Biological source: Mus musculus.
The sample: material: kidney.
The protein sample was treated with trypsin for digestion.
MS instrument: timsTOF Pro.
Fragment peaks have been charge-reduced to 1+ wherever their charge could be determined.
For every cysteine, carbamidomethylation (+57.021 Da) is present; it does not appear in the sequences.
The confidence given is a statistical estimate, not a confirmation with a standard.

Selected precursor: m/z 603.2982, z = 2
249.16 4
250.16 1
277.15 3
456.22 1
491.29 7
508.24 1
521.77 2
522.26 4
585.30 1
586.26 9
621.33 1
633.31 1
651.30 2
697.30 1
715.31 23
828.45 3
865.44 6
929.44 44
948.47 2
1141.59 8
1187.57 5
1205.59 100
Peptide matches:
1. YIK[hydroxyisobutyryl]ETYM[Oxidation]R: probable
Theoretical neutral mass: 1204.5798 Da | Matched intensity: 87% | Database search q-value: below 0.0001 | Measured neutral mass: 1204.582 Da | Order not shown by the fragments: T5-R8
Labelled peaks:
586.26,y4
715.31,y5
929.44,y6
521.77,y7^2
277.15,b2
491.29,b3
697.30,y5-H2O
865.44,y6-CH4SO
456.22,y6-H2O^2
249.16,a2
1205.59,precursor